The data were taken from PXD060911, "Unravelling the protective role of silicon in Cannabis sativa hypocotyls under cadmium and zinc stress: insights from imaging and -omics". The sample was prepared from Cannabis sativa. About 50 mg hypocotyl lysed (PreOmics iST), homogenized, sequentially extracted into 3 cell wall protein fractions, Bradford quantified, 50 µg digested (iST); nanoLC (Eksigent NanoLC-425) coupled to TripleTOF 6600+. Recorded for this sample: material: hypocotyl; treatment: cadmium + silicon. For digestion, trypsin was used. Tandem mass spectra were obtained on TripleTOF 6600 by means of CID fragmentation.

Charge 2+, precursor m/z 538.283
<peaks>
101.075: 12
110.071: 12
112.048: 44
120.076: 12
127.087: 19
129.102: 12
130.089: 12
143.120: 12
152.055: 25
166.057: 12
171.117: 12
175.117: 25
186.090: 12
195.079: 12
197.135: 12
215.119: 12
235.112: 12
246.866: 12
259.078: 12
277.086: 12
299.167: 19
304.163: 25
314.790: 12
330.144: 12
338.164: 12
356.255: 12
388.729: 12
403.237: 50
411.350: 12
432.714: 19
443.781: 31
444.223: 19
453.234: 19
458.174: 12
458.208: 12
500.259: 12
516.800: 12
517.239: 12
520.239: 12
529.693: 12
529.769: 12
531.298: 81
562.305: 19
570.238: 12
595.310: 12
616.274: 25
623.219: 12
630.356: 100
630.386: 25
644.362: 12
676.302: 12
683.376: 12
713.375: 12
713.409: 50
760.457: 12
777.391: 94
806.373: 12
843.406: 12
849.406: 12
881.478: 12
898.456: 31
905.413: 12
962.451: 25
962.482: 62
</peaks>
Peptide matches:
1. IGQM(ox)VQVER | secure, 99%
Mods: oxidation on M4; Formula: C44H78N14O15S; Theoretical neutral mass: 1074.5492 Da; Share of listed intensity explained: 40%; Cleavages seen: 8 of 8; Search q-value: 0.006
Matched peaks: a2 at 143.120; b2 at 171.117; y1 at 175.117; b3 at 299.167; y2 at 304.163; y3 at 403.237; y7-H2O 2+ at 444.223; y7 2+ at 453.234; p-NH3 2+ at 529.769; y4 at 531.298; y5 at 630.356; y6 at 777.391; y8 at 962.482